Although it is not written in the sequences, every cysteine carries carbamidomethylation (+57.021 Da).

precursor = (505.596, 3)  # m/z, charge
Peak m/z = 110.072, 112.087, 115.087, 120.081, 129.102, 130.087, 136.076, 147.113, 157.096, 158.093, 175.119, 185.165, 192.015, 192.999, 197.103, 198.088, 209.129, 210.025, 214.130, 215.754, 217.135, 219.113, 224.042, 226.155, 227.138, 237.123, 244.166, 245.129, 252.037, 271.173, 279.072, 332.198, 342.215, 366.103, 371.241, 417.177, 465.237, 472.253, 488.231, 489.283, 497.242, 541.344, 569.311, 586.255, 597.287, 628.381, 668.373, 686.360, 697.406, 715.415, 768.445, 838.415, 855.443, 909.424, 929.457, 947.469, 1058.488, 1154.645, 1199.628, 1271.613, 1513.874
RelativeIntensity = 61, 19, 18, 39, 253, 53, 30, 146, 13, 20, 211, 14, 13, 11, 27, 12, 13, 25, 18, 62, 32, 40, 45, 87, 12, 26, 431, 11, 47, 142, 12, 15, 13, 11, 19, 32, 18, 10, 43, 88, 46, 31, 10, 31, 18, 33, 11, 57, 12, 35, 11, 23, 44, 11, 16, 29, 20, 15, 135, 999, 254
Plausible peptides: {"GRENEIRPFGDPK": 0.90}
PTMs: none | Theoretical neutral mass: 1513.7637 Da | Share of listed intensity explained: 56% | Source protein: glutamate synthase (ferredoxin) (LOC100827937, I1GRK9)
Peak annotations: 112.087 is immonium R-NH3, 120.081 is immonium F, 129.102 is y1-H2O, 130.087 is y1-NH3, 147.113 is y1, 197.103 is b2-NH3, 214.130 is b2, 217.135 is int(PF-CO), 226.155 is y2-H2O, 227.138 is y2-NH3, 244.166 is y2, 245.129 is int(PF), 417.177 is int(PFGD), 586.255 is b5, 838.415 is b7-NH3, 855.443 is b7, 1271.613 is b11

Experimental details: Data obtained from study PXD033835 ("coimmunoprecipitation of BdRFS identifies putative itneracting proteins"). Source organism: Brachypodium distachyon. Co-IP eluates run briefly on 12.5% SDS-PAGE, excised as single band, reduced, alkylated, in-gel trypsin digested; nanoLC on C18 PepMap 25 cm, 30 min gradient; Q Exactive HF-X top-15 DDA with HCD. The sample: material: leaf; health: healthy; extract: co-immunoprecipitation eluate, in-gel trypsin digest. Peptides were generated by digestion with trypsin. These are deconvoluted peaks, so an ion of higher charge, the precursor included, can appear at its 1+ m/z.